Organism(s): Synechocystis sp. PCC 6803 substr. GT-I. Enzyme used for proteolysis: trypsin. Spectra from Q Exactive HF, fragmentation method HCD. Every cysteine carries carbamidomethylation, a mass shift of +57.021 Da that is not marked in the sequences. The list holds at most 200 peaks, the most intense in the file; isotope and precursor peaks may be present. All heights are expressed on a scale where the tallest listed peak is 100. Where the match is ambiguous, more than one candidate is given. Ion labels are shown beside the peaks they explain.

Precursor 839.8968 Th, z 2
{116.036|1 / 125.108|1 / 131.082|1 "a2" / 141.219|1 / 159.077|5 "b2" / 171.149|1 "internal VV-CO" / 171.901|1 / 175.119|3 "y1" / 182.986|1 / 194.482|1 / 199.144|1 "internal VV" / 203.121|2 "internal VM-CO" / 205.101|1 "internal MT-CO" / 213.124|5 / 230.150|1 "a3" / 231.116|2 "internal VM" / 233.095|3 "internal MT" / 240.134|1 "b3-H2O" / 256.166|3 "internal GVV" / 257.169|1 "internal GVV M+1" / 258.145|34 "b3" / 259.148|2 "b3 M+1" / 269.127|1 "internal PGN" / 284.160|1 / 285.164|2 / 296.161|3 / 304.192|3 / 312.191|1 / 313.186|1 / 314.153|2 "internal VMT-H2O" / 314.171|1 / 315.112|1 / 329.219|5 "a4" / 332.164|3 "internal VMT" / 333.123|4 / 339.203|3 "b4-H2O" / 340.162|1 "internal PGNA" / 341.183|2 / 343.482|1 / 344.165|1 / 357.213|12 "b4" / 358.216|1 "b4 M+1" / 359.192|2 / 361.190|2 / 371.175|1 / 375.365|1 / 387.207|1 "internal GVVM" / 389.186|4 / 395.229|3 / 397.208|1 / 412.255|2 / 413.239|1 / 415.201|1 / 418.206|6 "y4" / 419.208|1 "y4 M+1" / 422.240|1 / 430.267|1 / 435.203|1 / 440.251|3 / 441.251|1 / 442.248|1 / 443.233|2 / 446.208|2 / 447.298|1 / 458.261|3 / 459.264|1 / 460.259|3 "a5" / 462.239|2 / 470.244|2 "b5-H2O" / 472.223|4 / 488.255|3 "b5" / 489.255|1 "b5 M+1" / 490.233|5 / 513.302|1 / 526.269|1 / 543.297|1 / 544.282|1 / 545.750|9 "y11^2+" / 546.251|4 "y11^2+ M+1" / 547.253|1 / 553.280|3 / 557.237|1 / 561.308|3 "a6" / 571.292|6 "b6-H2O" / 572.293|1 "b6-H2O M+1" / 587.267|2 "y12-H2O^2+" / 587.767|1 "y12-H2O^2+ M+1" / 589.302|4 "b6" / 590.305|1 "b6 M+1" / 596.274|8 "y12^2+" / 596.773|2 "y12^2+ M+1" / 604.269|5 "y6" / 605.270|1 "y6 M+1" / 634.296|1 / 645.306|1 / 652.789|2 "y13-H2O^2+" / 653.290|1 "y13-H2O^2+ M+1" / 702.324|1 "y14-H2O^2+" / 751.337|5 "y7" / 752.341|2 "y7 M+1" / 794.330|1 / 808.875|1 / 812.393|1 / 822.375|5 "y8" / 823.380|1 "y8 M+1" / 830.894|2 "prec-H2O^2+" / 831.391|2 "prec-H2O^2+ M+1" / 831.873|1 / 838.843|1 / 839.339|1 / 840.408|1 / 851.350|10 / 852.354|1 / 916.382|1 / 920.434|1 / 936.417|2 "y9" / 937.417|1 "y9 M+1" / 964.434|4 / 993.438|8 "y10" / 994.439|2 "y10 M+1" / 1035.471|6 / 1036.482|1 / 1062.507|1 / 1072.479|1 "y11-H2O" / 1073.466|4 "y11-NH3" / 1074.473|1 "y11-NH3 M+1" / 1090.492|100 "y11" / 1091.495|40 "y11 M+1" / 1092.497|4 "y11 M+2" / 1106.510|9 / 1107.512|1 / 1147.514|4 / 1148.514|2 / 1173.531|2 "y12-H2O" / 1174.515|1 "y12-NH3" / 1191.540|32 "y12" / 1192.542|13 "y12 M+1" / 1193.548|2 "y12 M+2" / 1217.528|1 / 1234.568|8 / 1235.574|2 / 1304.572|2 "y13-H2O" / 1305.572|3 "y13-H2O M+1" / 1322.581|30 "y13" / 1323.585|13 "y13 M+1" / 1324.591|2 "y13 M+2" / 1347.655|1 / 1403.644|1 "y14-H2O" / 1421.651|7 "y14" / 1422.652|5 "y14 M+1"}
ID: TGVVMTPGNAFGEGGER [very high]
Mods: none; Monoisotopic mass: 1677.7781 Da; Precursor error: +0.6 ppm; Matched intensity: 77%; Backbone bonds with an ion: 12 of 16; Protein: Aspartate aminotransferase (aspC, Q55679); Protein's organism: Synechocystis sp.